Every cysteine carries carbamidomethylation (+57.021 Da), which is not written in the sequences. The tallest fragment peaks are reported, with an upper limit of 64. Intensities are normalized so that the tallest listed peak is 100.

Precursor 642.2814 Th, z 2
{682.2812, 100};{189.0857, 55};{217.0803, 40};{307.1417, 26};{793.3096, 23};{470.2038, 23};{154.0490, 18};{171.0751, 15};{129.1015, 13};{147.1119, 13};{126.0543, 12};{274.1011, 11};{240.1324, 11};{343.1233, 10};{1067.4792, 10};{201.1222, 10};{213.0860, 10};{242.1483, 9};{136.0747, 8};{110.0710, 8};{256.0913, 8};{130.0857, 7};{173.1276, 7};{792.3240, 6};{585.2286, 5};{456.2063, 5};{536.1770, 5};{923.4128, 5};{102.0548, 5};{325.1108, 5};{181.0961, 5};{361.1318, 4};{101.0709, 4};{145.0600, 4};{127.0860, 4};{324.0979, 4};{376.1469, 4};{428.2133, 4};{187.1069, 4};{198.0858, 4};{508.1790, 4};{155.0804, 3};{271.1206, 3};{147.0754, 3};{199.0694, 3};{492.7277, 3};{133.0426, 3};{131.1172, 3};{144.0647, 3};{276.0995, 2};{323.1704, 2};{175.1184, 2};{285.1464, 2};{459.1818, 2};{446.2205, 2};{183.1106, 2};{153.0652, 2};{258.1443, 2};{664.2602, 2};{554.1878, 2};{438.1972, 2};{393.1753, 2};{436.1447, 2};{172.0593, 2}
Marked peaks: y1 147.1119 | y2 307.1417 | y3 470.2038 | y4 585.2286 | y5 682.2812 | y9 1067.4792 | b2 217.0803 | b3 274.1011 | b4 361.1318 | y1-H2O 129.1015 | y1-NH3 130.0857 | y6-H2O 792.3240 | y6-NH3 793.3096 | b2-H2O 199.0694 | b3-H2O 256.0913 | b4-H2O 343.1233 | b5-H2O 456.2063 | a2 189.0857 | internal-GS 145.0600 | internal-SL-CO 173.1276 | internal-SL-H2O 183.1106 | internal-SL 201.1222 | internal-PD 213.0860 | internal-GSL-H2O 240.1324 | internal-LQ 242.1483 | internal-GSL 258.1443 | internal-YC 324.0979 | internal-PDY 376.1469 | internal-PDYC 536.1770 | Q immonium 101.0709 | E immonium 102.0548 | C(cam) immonium 133.0426 | Y immonium 136.0747
Top hit: SEGSLQPDYCK
Estimated confidence: 99%
Modifications: only the fixed ones; Theoretical neutral mass: 1282.5500 Da; Explained intensity: 77%

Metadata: Enzymatic digestion was performed using trypsin. The spectra were recorded on Q Exactive. Multiply charged fragments may be listed at their singly charged m/z, since the data were charge-deconvoluted.